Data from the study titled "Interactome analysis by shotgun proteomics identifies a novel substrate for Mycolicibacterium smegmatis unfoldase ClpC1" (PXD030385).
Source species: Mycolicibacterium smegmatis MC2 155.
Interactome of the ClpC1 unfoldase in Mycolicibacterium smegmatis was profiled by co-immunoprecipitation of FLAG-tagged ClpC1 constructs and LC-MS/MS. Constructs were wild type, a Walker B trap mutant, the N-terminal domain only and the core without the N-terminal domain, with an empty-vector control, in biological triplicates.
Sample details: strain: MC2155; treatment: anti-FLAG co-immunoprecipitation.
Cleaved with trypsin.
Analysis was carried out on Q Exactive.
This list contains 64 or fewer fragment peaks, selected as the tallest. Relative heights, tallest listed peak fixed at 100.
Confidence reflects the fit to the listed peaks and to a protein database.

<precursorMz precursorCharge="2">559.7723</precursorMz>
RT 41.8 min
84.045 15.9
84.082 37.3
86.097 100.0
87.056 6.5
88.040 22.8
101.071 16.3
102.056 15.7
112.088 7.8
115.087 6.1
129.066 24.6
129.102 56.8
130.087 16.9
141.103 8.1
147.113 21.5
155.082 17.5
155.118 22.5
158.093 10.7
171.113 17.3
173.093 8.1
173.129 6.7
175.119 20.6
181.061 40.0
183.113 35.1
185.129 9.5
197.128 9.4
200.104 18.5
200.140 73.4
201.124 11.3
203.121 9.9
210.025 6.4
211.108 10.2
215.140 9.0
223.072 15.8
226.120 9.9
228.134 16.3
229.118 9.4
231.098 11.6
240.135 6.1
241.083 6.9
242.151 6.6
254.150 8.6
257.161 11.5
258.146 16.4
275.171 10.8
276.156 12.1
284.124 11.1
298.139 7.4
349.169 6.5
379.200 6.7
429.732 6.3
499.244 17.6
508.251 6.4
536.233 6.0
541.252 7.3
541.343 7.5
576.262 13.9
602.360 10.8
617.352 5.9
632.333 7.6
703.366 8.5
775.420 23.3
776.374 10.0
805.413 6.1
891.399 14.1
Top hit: NLDSLADDQK
Match confidence: very high, 99%
Close rivals: none close
Theoretical neutral mass: 1117.5251 Da | Mass error: +4.4 ppm | Bonds covered: 5 of 9 | Source protein: Fructose-bisphosphate aldolase class 1 (MSMEG_3507, A0QY23) | Protein positions: 201-210 | Observed mass: 1117.530 Da
Interpreted peaks: 86.097 -> immonium L/I; 200.140 -> a2; 129.102 -> y1-H2O; 84.082 -> immonium K-NH3; 88.040 -> immonium D; 147.113 -> y1; 130.087 -> y1-NH3; 258.146 -> y2-NH3; 228.134 -> b2; 101.071 -> immonium Q; 84.045 -> immonium Q-NH3; 891.399 -> y8; 576.262 -> y5; 257.161 -> y2-H2O; 275.171 -> y2; 211.108 -> b2-NH3; 776.374 -> y7; 87.056 -> a1